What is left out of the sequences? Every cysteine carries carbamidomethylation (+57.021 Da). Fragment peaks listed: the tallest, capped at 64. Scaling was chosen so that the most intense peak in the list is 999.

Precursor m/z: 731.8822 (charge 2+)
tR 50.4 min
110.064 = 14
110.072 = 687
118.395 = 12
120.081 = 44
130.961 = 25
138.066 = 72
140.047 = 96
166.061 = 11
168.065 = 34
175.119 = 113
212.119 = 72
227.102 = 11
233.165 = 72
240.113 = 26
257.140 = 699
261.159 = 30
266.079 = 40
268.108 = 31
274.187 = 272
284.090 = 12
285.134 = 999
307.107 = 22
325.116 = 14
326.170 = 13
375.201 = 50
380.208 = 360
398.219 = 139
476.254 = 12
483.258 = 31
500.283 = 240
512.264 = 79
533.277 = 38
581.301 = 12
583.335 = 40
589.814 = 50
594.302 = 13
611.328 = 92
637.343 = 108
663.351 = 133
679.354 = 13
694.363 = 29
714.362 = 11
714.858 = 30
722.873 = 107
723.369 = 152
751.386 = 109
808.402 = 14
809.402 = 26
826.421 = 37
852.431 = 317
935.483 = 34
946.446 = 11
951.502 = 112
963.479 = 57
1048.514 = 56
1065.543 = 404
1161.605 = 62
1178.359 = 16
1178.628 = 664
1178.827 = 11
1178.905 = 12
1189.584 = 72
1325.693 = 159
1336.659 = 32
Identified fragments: 175.119 [y1+], 274.187 [y2+], 500.283 [y4+], 637.343 [y5+], 751.386 [y6+], 852.431 [y7+], 951.502 [y8+], 476.254 [y8++], 1065.543 [y9+], 533.277 [y9++], 1178.628 [y10+], 589.814 [y10++], 1325.693 [y11+], 663.351 [y11++], 285.134 [b2+], 398.219 [b3+], 512.264 [b4+], 611.328 [b5+], 826.421 [b7+], 963.479 [b8+], 1189.584 [b10+], 483.258 [y4-NH3+], 1048.514 [y9-NH3+], 1161.605 [y10-NH3+], 581.301 [y10-NH3++], 380.208 [b3-H2O+], 594.302 [b5-NH3+], 694.363 [b6-H2O+], 808.402 [b7-H2O+], 946.446 [b8-NH3+], 257.140 [a2+], 583.335 [a5+], 935.483 [a8+], 722.873 [precursor-H2O++], 723.369 [precursor-NH3++], 227.102 [int. PE], 233.165 [int. FI-CO], 261.159 [int. FI], 326.170 [int. PEV], 375.201 [int. FIN], 110.072 [imm H], 120.081 [imm F]
Peptide: HFINVTNHPEVR (99%)
PTMs: none
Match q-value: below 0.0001
Source protein: Vitellogenin (NEMVEDRAFT_v1g205229, A7S177)
Organism: Nematostella vectensis
Measured neutral mass: 1461.750 Da

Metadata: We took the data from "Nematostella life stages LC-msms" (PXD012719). Derived from Nematostella vectensis. Protease used: trypsin. For these measurements the instrument was Q Exactive and fragmentation was done by HCD.